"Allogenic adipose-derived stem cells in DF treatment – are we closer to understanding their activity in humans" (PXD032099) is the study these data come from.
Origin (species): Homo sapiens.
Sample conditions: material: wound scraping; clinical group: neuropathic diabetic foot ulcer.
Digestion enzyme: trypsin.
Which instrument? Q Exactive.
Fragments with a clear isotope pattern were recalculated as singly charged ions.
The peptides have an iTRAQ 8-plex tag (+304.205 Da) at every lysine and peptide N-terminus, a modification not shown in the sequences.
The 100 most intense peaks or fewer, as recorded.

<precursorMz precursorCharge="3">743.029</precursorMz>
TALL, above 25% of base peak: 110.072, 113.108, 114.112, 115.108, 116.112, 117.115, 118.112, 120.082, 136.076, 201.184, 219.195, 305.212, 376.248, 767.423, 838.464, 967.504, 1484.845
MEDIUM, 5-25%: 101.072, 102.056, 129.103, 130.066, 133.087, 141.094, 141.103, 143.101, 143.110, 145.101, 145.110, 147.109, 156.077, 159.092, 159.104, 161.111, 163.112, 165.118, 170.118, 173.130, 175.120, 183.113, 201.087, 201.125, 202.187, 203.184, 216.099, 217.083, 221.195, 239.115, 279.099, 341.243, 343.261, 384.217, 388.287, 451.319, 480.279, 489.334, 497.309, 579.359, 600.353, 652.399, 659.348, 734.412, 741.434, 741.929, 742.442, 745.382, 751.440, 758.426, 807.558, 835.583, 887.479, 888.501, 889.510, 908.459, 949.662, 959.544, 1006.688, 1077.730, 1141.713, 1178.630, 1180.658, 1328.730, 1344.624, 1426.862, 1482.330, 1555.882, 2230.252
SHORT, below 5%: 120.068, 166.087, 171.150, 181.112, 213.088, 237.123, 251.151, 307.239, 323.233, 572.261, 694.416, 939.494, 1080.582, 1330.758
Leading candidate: ALYDAELSQMQTHISDT
Match confidence: 0.99
Runners-up: none found
PTMs: only the fixed ones | Share of listed intensity explained: 47% | Bond coverage: 8 of 16
Fragment ions:
imm(Q) 101.072
y1-H2O+ 102.056
imm(H) 110.072
reporter 113.108
reporter 114.112
reporter 115.108
reporter 116.112
reporter 117.115
reporter 118.112
imm(Y) 136.076
y2-H2O+ 217.083
whole tag 305.212
b1+ 376.248
b2+ 489.334
y5+ 572.261
b3+ 652.399
b4+ 767.423
b5+ 838.464
b6+ 967.504
b7+ 1080.582